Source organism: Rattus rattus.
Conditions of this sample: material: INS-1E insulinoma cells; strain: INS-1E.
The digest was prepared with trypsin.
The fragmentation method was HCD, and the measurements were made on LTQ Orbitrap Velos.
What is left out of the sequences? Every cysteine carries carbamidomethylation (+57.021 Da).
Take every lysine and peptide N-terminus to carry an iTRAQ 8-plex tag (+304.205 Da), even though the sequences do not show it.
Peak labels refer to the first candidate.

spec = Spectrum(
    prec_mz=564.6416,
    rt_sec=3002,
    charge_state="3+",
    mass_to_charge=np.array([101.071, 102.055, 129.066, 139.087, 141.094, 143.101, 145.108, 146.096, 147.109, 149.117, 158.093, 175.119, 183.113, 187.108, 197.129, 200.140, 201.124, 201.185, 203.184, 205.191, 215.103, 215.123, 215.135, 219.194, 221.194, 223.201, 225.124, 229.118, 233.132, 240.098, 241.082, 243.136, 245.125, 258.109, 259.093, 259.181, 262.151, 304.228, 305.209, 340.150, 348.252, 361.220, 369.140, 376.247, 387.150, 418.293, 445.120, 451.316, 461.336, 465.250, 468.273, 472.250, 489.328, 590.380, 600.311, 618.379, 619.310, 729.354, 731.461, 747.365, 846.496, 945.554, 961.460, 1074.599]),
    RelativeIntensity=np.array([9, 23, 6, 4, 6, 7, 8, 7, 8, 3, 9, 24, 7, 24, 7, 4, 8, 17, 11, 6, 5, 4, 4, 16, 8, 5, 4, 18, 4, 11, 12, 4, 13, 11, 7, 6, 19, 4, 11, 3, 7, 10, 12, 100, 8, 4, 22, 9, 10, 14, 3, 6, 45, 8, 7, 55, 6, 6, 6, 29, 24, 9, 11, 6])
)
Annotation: 175.119 [y(1)+ +R]; 262.151 [y(2)+ +S]; 361.220 [y(3)+ +V]; 747.365 [y(6)+ +EEQ]; 961.460 [y(8)+ +DV]; 376.247 [b(1)+ +A]; 618.379 [b(3)+ +LE]; 731.461 [b(4)+ +I]; 846.496 [b(5)+ +D]; 945.554 [b(6)+ +V]; 1074.599 [b(7)+ +E]; 158.093 [y(1)-NH3+]; 245.125 [y(2)-NH3+]; 472.250 [y(4)-NH3+]; 600.311 [y(5)-H2O+]; 729.354 [y(6)-H2O+]; 348.252 [a(1)+]; 461.336 [a(2)+]; 590.380 [a(3)+]; 187.108 [internal VS]; 201.124 [internal ID-CO]; 215.103 [internal DV]; 215.135 [internal LE-CO]; 225.124 [internal LE-H2O]; 229.118 [internal ID]; 240.098 [internal EQ-H2O]; 241.082 [internal EE-H2O]; 243.136 [internal LE]; 258.109 [internal EQ]; 259.093 [internal EE]; 369.140 [internal EEQ-H2O]; 387.150 [internal EEQ]; 101.071 [imm. Q]; 102.055 [imm. E]; 305.209 [cleaved tag]
Call: ALEIDVEEQVSR
Probability: 0.99
Molecular formula: C65[13C]7H122N19[15N]O26
Theoretical neutral mass: 1690.9044 Da
Intensity explained: 67%
Bonds covered: 9 of 11
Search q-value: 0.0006
From protein: A-kinase anchoring protein 9 (Akap9, A0A0G2K548)
Observed mass: 1690.903 Da
Stretches of unproven order: L2-E3, E8-Q9